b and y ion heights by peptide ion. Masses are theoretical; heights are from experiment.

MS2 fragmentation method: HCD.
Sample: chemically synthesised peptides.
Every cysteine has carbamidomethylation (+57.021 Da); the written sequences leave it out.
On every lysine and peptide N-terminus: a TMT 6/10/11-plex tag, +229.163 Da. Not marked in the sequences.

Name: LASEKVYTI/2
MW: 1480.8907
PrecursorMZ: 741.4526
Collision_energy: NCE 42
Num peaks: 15
132.102 20 y1
233.150 80 y2
343.254 999 b1
414.291 599 b2
494.316 899 b5^2
501.323 350 b3
543.850 589 b6^2
625.381 360 b7^2
630.366 589 b4
675.905 90 b8^2
852.539 140 y5
981.582 40 y6
987.624 40 b5
1068.614 100 y7
1139.651 180 y8

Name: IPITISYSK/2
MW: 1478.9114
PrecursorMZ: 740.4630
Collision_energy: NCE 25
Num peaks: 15
343.254 999 b1
376.276 30 y1
440.307 10 b2
463.308 50 y2
553.391 30 b3
569.339 100 y8^2
626.371 40 y3
654.439 30 b4
713.403 90 y4
767.523 30 b5
826.487 30 y5
854.555 10 b6
927.535 50 y6
1040.619 10 y7
1137.672 629 y8

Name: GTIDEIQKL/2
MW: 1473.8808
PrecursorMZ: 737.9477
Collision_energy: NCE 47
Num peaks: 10
287.192 330 b1
388.239 579 b2
489.360 190 y2
501.323 150 b3
616.350 999 b4
730.502 40 y4
745.393 519 b5
858.477 90 b6
974.572 20 y6
986.536 50 b7

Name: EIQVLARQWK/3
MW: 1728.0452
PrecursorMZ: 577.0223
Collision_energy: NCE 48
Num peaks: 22
359.213 889 b1
376.276 629 y1
423.761 20 y4^2
459.280 20 y5^2
472.297 599 b2
515.822 30 y6^2
520.327 70 b7^2
562.355 290 y2
565.356 20 y7^2
584.356 20 b8^2
600.355 999 b3
629.385 40 y8^2
685.927 60 y9^2
690.414 130 y3
699.424 380 b4
812.508 120 b5
883.545 60 b6
917.552 10 y5
1030.636 30 y6
1039.646 10 b7
1129.704 10 y7
1257.763 10 y8

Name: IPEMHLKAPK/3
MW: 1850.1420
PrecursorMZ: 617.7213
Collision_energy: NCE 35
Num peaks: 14
343.254 666 b1
376.276 389 y1
451.315 166 y4^2
473.328 444 y2
507.857 222 y5^2
544.366 166 y3
569.350 111 b3
576.387 111 y6^2
641.907 166 y7^2
654.399 166 b7^2
689.918 111 b8^2
700.390 111 b4
754.955 999 y9^2
837.449 55 b5

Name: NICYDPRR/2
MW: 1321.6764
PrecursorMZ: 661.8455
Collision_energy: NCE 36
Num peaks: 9
175.119 519 y1
344.213 140 b1
428.273 579 y3
457.297 90 b2
574.790 20 b7^2
617.328 100 b3
780.391 50 b4
895.418 999 b5
1148.572 90 b7

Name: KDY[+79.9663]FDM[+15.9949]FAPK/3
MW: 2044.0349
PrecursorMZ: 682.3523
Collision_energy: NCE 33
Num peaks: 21
237.168 40 y2^2
272.686 10 y3^2
294.218 30 b1^2
351.731 300 b2^2
376.276 100 y1
473.246 70 b3^2
473.328 879 y2
544.366 220 y3
546.780 90 b4^2
604.294 999 b5^2
677.811 230 b6^2
691.434 150 y4
702.455 20 b2
751.346 180 b7^2
786.864 310 b8^2
838.469 130 y5
945.485 130 b3
953.496 10 y6
1207.580 30 b5
1343.594 30 y8
1572.721 10 b8

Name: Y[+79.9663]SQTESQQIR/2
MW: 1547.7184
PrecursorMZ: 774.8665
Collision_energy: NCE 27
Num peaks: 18
175.119 999 y1
288.203 230 y2
416.262 180 y3
473.200 330 b1
544.320 90 y4
560.232 130 b2
631.352 669 y5
688.290 300 b3
760.395 300 y6
789.338 140 b4
861.442 140 y7
918.381 500 b5
989.501 60 y8
1005.413 60 b6
1076.533 150 y9
1133.471 120 b7
1261.530 170 b8
1374.614 240 b9